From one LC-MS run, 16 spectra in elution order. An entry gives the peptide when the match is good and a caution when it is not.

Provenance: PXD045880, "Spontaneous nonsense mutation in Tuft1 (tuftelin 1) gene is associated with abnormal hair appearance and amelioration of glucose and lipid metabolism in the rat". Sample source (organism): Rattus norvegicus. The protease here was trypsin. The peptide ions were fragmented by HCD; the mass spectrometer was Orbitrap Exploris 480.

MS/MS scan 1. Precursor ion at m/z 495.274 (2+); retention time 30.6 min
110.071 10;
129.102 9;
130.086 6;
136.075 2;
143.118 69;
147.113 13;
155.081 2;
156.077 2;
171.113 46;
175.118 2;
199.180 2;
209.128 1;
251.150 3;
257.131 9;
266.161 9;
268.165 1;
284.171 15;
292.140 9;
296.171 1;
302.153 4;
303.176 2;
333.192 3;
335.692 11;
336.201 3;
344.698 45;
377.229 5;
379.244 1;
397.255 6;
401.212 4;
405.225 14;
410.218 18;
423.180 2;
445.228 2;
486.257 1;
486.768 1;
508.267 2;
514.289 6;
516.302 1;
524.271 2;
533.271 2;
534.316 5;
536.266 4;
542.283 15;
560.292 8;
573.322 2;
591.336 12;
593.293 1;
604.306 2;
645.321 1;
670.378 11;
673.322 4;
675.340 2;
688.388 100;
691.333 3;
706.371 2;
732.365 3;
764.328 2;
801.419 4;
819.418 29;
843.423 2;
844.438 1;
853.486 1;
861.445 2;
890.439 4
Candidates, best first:
1. KVSDYLHK [80%]
2. anything else [20%]
Fragment matches:
mz,ion
147.113,y1+ +K
284.171,y2+ +H
397.255,y3+ +L
675.340,y5+ +DY
861.445,y7+ +VS
593.293,b5+
706.371,b6+ +L
129.102,y1-H2O+
130.086,y1-NH3+
266.161,y2-H2O+
379.244,y3-H2O+
110.071,imm H
136.075,imm Y

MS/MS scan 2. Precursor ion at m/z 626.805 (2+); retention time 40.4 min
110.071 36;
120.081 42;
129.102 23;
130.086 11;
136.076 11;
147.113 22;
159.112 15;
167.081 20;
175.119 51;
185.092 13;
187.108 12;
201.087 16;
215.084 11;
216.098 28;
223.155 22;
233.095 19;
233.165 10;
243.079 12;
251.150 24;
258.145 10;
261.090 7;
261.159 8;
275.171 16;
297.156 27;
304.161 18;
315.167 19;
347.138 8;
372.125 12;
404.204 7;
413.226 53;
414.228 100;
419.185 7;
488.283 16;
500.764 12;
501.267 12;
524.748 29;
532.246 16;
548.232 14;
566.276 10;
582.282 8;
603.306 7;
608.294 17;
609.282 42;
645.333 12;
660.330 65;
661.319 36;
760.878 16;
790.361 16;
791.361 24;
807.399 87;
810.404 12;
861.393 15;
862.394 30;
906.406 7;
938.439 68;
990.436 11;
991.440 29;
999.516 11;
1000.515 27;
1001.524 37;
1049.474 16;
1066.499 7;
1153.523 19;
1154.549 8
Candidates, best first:
1. VSQMFGDNVQK [99%]
Modifications: none
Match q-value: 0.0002
Source protein: Apolipoprotein A-IV (Apoa4, P02651)
Fragment matches:
mz,ion
147.113,y1+ +K
275.171,y2+ +Q
488.283,y4+ +NV
603.306,y5+ +D
660.330,y6+ +G
807.399,y7+ +F
404.204,y7++
938.439,y8+ +M
1066.499,y9+ +Q
1153.523,y10+ +S
187.108,b2+ +VS
315.167,b3+ +Q
129.102,y1-H2O+
130.086,y1-NH3+
258.145,y2-NH3+
1049.474,y9-NH3+
524.748,y9-H2O++
297.156,b3-H2O+
159.112,a2+
347.138,SQM internal
120.081,imm F
Likely also present: EMEAELEDER (2+), giving y1+ 175.119, b2+ 261.090, y2+ 304.161, y3+ 419.185, y4+ 548.232, y5+ 661.319, y6+ 790.361, y7+ 861.393, y8+ 990.436

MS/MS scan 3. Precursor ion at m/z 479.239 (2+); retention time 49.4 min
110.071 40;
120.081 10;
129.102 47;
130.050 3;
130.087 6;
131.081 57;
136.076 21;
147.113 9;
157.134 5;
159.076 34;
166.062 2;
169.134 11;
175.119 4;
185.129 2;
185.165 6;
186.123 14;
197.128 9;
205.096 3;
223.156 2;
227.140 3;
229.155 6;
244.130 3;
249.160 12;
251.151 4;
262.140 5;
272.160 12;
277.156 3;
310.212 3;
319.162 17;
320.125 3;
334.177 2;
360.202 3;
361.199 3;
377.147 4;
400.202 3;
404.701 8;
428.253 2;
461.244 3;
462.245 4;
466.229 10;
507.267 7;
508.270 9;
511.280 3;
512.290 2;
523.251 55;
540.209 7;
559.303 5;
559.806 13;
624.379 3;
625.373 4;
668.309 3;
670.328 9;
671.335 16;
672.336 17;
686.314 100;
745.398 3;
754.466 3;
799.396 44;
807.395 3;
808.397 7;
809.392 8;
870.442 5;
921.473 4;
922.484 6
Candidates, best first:
1. SAIYGFGDK [99%]
Modifications: none
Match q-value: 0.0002
Source protein: Saccharopine dehydrogenase-like oxidoreductase (Sccpdh, Q6AY30)
Fragment matches:
mz,ion
147.113,y1+ +K
262.140,y2+ +D
319.162,y3+ +G
466.229,y4+ +F
523.251,y5+ +G
686.314,y6+ +Y
799.396,y7+ +I
400.202,y7++
870.442,y8+ +A
159.076,b2+ +SA
272.160,b3+ +I
129.102,y1-H2O+
130.087,y1-NH3+
244.130,y2-H2O+
668.309,y6-H2O+
131.081,a2+
157.134,AI-CO internal
185.129,AI internal
205.096,GF internal
249.160,IY-CO internal
277.156,IY internal
320.125,FGD internal
334.177,IYG internal
377.147,GFGD internal
120.081,imm F
136.076,imm Y

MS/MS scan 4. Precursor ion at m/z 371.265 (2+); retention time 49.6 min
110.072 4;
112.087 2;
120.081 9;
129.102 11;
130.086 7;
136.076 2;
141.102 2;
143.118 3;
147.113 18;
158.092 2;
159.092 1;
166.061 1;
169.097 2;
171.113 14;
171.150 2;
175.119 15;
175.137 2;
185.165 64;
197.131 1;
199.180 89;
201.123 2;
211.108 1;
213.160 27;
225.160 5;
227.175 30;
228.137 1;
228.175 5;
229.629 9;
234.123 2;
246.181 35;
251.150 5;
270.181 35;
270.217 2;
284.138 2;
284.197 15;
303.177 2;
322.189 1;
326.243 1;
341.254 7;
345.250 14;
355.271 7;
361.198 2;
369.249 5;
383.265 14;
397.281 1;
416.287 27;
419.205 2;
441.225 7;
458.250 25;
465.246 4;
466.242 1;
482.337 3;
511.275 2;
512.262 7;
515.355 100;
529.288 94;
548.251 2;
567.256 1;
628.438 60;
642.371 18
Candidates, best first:
1. ILVAVVK [95%]
Modifications: none
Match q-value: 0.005
Fragment matches:
mz,ion
147.113,y1+ +K
246.181,y2+ +V
345.250,y3+ +V
416.287,y4+ +A
515.355,y5+ +V
628.438,y6+ +L
227.175,b2+ +IL
326.243,b3+ +V
397.281,b4+ +A
129.102,y1-H2O+
130.086,y1-NH3+
199.180,a2+
143.118,VA-CO internal
171.113,VA internal
185.165,LV-CO internal
213.160,LV internal
270.181,VAV internal
284.197,LVA internal
369.249,VAVV internal
383.265,LVAV internal

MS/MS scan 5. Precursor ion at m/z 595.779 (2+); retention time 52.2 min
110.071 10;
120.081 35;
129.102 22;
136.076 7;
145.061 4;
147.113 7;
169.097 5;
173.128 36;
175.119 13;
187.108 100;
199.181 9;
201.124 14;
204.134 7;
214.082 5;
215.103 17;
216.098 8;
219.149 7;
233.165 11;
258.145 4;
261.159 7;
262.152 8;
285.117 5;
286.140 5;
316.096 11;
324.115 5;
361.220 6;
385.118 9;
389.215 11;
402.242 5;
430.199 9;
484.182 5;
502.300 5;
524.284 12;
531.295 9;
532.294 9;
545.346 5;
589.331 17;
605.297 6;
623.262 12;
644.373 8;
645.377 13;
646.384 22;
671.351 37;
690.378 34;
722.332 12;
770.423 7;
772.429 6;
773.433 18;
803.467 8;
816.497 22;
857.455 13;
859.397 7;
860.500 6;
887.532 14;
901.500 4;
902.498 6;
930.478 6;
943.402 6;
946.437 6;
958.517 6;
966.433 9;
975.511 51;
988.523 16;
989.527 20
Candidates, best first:
1. EGM[Oxidation]SVFYVSR [99%]
Modifications: oxidation on M3
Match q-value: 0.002
Source protein: Long-chain-fatty-acid--CoA ligase (Slc27a2, Q66HN6)
Fragment matches:
mz,ion
175.119,y1+ +R
262.152,y2+ +S
361.220,y3+ +V
524.284,y4+ +Y
671.351,y5+ +F
770.423,y6+ +V
857.455,y7+ +S
316.096,b3-H2O+
120.081,imm F
136.076,imm Y

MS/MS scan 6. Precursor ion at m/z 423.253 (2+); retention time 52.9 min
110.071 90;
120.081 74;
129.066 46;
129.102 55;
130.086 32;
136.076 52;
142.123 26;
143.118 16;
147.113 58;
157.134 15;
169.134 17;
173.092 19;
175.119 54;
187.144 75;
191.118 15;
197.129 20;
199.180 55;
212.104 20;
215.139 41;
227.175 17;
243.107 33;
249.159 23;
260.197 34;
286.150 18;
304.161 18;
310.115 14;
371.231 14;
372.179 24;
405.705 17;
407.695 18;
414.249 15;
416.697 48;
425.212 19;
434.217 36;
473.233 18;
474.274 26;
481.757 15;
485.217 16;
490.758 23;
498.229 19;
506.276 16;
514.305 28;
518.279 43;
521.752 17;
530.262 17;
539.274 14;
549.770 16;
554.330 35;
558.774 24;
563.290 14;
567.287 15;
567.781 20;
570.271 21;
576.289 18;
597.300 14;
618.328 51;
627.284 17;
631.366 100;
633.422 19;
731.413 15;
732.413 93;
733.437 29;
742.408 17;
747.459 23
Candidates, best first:
1. LTLEELK [60%]
2. LTIEELK [25%]
3. anything else [15%]
Fragment matches, taking the likeliest candidate:
mz,ion
147.113,y1+ +K
260.197,y2+ +L
518.279,y4+ +EE
631.366,y5+ +L
732.413,y6+ +T
215.139,b2+ +LT
129.102,y1-H2O+
130.086,y1-NH3+
371.231,y3-H2O+
197.129,b2-H2O+
187.144,a2+
414.249,p-H2O++
372.179,LEE internal

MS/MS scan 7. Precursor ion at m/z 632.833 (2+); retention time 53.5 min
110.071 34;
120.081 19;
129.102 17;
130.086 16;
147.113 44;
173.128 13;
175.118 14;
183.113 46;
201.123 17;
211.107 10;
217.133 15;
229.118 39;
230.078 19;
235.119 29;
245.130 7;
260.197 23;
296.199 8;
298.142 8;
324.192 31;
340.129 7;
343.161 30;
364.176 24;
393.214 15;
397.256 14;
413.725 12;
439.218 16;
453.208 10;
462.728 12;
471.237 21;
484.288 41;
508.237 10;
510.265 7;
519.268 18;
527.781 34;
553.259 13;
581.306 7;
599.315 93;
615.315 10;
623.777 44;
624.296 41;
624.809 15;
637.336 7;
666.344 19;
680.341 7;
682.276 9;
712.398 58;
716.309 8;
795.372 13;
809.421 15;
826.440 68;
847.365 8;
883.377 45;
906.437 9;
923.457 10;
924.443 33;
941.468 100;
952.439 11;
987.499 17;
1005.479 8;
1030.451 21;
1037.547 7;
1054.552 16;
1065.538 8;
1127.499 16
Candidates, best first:
1. [Gln->pyro-Glu]-QVINEVVESHK [45%]
2. anything else [55%]
Fragment matches:
mz,ion
147.113,y1+ +K
599.315,y5+
941.468,y8+ +NEV
471.237,y8++
1054.552,y9+ +I
527.781,y9++
211.107,b2+ +[Gln->pyro-Glu]-QV
324.192,b3+ +I
666.344,b6+ +NEV
129.102,y1-H2O+
130.086,y1-NH3+
581.306,y5-H2O+
809.421,y7-H2O+
923.457,y8-H2O+
924.443,y8-NH3+
462.728,y8-NH3++
519.268,y9-NH3++
183.113,a2+
296.199,a3+
201.123,EV-CO internal
229.118,EV internal
343.161,NEV internal
453.208,VESH internal
110.071,imm H

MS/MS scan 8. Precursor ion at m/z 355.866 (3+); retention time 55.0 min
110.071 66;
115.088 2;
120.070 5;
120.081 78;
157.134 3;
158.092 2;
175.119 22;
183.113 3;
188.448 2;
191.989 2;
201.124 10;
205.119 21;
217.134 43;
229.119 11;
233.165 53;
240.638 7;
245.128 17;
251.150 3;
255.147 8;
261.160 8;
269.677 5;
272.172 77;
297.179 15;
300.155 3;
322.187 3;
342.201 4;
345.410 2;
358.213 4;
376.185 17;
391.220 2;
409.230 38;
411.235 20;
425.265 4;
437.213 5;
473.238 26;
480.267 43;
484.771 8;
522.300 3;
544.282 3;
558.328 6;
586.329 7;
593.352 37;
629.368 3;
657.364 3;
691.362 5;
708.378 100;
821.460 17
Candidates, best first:
1. PFLDLAHPR [90%]
Modifications: none
Fragment matches:
mz,ion
175.119,y1+ +R
272.172,y2+ +P
409.230,y3+ +H
205.119,y3++
480.267,y4+ +A
240.638,y4++
593.352,y5+ +L
297.179,y5++
708.378,y6+ +D
821.460,y7+ +L
411.235,y7++
484.771,y8++ +F
245.128,b2+ +PF
358.213,b3+ +L
473.238,b4+ +D
586.329,b5+ +L
657.364,b6+ +A
158.092,y1-NH3+
255.147,y2-NH3+
391.220,y3-H2O+
217.134,a2+
558.328,a5+
629.368,a6+
201.124,LD-CO internal
229.119,LD internal
233.165,FL-CO internal
261.160,FL internal
300.155,DLA internal
322.187,LAH internal
342.201,LDL internal
376.185,FLD internal
437.213,DLAH internal
110.071,imm H
120.081,imm F

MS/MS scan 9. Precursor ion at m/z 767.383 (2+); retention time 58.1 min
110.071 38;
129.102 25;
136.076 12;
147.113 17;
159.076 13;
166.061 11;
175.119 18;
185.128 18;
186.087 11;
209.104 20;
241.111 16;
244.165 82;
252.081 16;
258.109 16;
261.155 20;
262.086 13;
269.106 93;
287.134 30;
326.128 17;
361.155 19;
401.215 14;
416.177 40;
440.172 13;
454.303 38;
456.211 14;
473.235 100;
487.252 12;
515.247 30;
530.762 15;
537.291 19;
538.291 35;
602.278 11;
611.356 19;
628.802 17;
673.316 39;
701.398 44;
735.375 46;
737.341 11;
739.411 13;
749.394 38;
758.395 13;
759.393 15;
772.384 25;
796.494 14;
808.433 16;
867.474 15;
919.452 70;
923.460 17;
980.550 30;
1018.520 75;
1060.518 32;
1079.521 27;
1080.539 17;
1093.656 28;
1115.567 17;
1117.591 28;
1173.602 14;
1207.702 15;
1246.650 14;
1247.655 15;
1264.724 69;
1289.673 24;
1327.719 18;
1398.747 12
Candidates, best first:
1. M[Oxidation]NVLHDFGIQSTR [90%]
Modifications: oxidation on M1
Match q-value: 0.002
Source protein: Glucose-6-phosphatase catalytic subunit 1 (G6pc1, P43428)
Fragment matches:
mz,ion
175.119,y1+ +R
808.433,y7+
923.460,y8+ +D
1060.518,y9+ +H
530.762,y9++
1173.602,y10+ +L
262.086,b2+ +M[Oxidation]N
361.155,b3+ +V
735.375,p-CH4SO++
110.071,imm H
Likely also present: TGQEVVFVAEPDNK (2+), giving y1+ 147.113, b2+ 159.076, y2+ 261.155, b3+ 287.134, b4+ 416.177, y4+ 473.235, b5+ 515.247, y5+ 602.278, y6+ 673.316, y7+ 772.384, y8+ 919.452, y9+ 1018.520, y10+ 1117.591

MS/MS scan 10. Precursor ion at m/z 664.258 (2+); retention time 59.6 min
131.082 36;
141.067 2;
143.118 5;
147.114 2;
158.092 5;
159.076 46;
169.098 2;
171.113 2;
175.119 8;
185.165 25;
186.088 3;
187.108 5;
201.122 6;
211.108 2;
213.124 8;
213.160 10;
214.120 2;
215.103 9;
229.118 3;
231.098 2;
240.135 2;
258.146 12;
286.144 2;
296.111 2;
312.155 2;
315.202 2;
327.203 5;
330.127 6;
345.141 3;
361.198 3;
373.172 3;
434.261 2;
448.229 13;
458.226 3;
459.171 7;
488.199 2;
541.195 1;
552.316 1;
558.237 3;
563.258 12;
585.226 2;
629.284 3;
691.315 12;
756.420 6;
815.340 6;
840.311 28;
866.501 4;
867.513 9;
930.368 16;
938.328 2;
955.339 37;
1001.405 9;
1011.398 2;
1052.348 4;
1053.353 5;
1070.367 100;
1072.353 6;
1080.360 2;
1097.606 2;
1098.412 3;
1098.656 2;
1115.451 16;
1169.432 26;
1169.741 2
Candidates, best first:
1. SAVDDC[Methylthio]QDSWR [99%]
Modifications: methylthio (MMTS) blocking on C6
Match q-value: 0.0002
Fragment matches:
mz,ion
175.119,y1+ +R
361.198,y2+ +W
448.229,y3+ +S
563.258,y4+ +D
691.315,y5+ +Q
840.311,y6+ +C[Methylthio]
955.339,y7+ +D
1070.367,y8+ +D
1169.432,y9+ +V
585.226,y9++
159.076,b2+ +SA
258.146,b3+ +V
373.172,b4+ +D
488.199,b5+ +D
158.092,y1-NH3+
1052.348,y8-H2O+
141.067,b2-H2O+
240.135,b3-H2O+
131.082,a2+
143.118,AV-CO internal
171.113,AV internal
187.108,VD-CO internal
215.103,VD internal
330.127,VDD internal
1053.353,y8-H2O+ iso1

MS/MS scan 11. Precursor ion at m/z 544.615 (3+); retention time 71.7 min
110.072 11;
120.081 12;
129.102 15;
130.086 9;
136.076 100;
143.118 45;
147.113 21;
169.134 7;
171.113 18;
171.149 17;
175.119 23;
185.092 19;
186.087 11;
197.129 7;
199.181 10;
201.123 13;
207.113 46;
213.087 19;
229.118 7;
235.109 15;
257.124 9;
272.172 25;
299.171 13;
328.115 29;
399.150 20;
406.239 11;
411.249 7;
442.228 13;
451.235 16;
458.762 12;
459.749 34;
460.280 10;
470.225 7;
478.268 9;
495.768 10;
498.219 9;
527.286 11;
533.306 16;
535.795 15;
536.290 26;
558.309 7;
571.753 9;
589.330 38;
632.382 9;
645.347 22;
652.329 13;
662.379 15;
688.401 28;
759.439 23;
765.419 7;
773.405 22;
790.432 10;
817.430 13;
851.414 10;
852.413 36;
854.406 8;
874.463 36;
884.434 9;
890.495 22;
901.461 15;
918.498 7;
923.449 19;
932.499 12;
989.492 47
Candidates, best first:
1. GQAPVIDGELYNEVK [90%]
Modifications: none
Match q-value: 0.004
Source protein: Nuclear migration protein nudC (Nudc, Q63525)
Fragment matches:
mz,ion
147.113,y1+ +K
652.329,y5+
765.419,y6+ +L
186.087,b2+ +GQ
257.124,b3+ +A
129.102,y1-H2O+
130.086,y1-NH3+
136.076,imm Y

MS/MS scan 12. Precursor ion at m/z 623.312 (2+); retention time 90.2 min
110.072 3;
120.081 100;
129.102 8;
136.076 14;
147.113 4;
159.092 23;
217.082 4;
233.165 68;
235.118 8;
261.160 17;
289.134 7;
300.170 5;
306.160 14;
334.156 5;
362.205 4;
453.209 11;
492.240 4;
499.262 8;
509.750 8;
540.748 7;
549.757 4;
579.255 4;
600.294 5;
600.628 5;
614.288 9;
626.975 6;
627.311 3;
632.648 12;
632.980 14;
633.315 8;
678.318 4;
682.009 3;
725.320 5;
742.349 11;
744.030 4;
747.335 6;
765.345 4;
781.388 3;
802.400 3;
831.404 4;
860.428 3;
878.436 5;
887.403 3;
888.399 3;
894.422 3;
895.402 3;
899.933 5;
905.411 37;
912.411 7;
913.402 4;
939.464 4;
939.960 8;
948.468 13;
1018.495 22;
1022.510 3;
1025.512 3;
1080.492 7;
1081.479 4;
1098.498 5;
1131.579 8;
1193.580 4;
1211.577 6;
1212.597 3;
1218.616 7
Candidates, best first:
1. MLINM[Oxidation]QTHNK [75%]
2. anything else [25%]
Fragment matches:
mz,ion
147.113,y1+ +K
499.262,y4+ +THN
888.399,y7+ +NM[Oxidation]Q
129.102,y1-H2O+
492.240,y8-H2O++
110.072,imm H

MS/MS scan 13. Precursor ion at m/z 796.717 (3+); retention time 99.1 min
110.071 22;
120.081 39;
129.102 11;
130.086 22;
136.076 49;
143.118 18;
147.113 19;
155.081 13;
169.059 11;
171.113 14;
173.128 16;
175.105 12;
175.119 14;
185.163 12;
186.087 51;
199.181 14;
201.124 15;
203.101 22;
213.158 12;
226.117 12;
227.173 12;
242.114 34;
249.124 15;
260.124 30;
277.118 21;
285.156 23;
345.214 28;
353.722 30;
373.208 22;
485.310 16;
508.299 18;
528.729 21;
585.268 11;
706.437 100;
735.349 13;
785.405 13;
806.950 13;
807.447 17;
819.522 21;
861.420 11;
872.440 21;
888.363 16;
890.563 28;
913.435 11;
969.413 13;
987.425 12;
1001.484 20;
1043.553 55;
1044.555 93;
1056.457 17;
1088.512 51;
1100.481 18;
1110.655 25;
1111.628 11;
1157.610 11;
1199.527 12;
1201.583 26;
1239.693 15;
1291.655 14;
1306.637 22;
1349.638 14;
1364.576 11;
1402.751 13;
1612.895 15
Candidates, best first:
1. TPEQC[Methylthio]PSVVSLLSESYNPHVR [90%]
Modifications: methylthio (MMTS) blocking on C5
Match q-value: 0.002
Source protein: 26S proteasome non-ATPase regulatory subunit 1 (Psmd1, O88761)
Fragment matches:
mz,ion
175.119,y1+ +R
508.299,y4+ +PHV
785.405,y6+ +YN
872.440,y7+ +S
1001.484,y8+ +E
1088.512,y9+ +S
1201.583,y10+ +L
888.363,b8+
987.425,b9+ +V
969.413,b9-H2O+
1056.457,b10-H2O+
171.113,a2+
373.208,SVVS internal
110.071,imm H
136.076,imm Y

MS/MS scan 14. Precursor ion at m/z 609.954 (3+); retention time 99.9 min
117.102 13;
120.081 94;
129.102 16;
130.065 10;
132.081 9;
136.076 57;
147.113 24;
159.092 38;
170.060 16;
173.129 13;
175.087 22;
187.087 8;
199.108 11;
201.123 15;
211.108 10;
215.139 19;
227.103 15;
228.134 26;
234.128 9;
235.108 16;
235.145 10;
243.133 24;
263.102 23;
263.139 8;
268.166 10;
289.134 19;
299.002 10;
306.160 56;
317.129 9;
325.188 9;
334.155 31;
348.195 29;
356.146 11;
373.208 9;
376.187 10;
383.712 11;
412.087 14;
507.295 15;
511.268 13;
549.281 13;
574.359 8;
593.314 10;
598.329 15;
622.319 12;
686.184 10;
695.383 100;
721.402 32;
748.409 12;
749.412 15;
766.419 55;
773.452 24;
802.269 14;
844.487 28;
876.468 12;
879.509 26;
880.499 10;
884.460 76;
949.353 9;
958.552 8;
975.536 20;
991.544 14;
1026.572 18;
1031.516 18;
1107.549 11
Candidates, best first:
1. VQC[Methylthio]C[Methylthio]LYFIAPSGHGLK [90%]
Modifications: methylthio (MMTS) blocking on C3 and methylthio (MMTS) blocking on C4
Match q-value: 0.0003
Fragment matches:
mz,ion
147.113,y1+ +K
598.329,y6+
695.383,y7+ +P
348.195,y7++
766.419,y8+ +A
383.712,y8++
879.509,y9+ +I
1026.572,y10+ +F
228.134,b2+ +VQ
802.269,b6+
129.102,y1-H2O+
748.409,y8-H2O+
211.108,b2-NH3+
412.087,C[Methylthio]C[Methylthio]L internal
549.281,PSGHGL internal
120.081,imm F
136.076,imm Y

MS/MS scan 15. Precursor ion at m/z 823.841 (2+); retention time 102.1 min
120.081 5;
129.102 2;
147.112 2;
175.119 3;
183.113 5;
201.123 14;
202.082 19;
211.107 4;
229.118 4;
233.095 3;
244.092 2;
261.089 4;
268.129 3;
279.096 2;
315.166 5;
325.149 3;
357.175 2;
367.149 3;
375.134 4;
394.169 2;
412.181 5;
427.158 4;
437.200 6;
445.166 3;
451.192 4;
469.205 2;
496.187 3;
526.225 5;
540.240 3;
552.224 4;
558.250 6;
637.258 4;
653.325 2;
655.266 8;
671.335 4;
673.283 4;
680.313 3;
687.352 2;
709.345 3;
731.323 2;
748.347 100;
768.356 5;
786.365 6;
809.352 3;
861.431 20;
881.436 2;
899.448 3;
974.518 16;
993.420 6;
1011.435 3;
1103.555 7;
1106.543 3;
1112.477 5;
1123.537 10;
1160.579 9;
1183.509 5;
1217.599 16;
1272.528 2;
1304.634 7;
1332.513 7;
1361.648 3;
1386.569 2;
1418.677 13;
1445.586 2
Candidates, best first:
1. MENC[Methylthio]PDELYDIMK [90%]
Modifications: methylthio (MMTS) blocking on C4
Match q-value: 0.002
Source protein: Tyrosine-protein kinase Lyn (Lyn, Q07014)
Fragment matches:
mz,ion
147.112,y1+ +K
1123.537,y9+
1272.528,y10+ +C[Methylthio]
1386.569,y11+ +N
261.089,b2+ +ME
375.134,b3+ +N
129.102,y1-H2O+
233.095,a2+
Likely also present: EVGGSGGELIPVDC[Methylthio]LR (2+), giving y1+ 175.119, b2+ 229.118, y3+ 437.200, y4+ 552.224, y6+ 748.347, b9+ 786.365, y7+ 861.431, b10+ 899.448, y8+ 974.518, y9+ 1103.555, y10+ 1160.579, y11+ 1217.599, y12+ 1304.634, y13+ 1361.648, y14+ 1418.677

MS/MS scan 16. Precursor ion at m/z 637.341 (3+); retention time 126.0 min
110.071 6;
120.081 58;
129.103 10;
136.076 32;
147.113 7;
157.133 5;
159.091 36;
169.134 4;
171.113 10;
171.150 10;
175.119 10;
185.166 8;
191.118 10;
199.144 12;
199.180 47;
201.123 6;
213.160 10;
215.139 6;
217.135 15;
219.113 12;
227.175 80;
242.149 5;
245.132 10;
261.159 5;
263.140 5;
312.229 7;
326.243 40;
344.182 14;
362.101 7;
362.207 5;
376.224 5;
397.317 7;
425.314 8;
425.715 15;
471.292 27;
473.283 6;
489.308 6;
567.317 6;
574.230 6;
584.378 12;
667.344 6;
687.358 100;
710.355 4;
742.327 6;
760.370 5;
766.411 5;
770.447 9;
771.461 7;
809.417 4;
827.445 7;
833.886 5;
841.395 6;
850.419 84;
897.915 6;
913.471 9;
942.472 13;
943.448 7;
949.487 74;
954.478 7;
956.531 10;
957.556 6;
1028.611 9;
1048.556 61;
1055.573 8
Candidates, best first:
1. QANEMPAVLWWLPVQK [90%]
Modifications: none
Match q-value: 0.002
Source protein: Inactive C-alpha-formylglycine-generating enzyme 2 (Sumf2, A6J0P7)
Fragment matches:
mz,ion
147.113,y1+ +K
471.292,y4+ +PVQ
584.378,y5+ +L
770.447,y6+ +W
956.531,y7+ +W
574.230,b5+
742.327,b7+ +PA
841.395,b8+ +V
954.478,b9+ +L
129.103,y1-H2O+
159.091,imm W